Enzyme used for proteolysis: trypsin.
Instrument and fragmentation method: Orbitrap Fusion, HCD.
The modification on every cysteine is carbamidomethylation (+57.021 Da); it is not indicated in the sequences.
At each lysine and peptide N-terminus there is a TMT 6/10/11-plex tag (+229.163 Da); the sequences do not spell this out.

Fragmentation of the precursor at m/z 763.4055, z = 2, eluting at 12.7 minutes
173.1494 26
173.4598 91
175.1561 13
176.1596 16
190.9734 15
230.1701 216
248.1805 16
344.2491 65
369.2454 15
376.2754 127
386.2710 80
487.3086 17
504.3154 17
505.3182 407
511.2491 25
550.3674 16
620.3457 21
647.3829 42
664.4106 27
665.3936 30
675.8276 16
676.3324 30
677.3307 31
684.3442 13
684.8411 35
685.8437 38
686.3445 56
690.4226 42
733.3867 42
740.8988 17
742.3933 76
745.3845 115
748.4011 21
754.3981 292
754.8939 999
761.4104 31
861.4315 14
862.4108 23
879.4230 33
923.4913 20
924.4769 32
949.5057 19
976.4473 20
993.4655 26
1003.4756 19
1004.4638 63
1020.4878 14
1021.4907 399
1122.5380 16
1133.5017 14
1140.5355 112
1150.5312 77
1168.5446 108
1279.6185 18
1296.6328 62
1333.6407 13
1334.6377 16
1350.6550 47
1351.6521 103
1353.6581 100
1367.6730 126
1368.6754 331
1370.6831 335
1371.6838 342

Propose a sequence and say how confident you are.
1. RFNDGSDEK: 99%

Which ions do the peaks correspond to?
* 376.28 = y1 +K
* 505.32 = y2 +E
* 620.35 = y3 +D
* 879.42 = y6 +DGS
* 993.47 = y7 +N
* 1140.54 = y8 +F
* 386.27 = b1 +R
* 647.38 = b3 +FN
* 1021.49 = b7
* 511.25 = b7 2+
* 1150.53 = b8 +E
* 487.31 = y2-H2O
* 976.45 = y7-NH3
* 745.38 = b4-NH3
* 1003.48 = b7-H2O
* 1004.46 = b7-NH3
* 1133.50 = b8-NH3
* 1122.54 = a8
* 754.40 = precursor-H2O 2+
* 754.89 = precursor-NH3 2+
* 230.17 = intact tag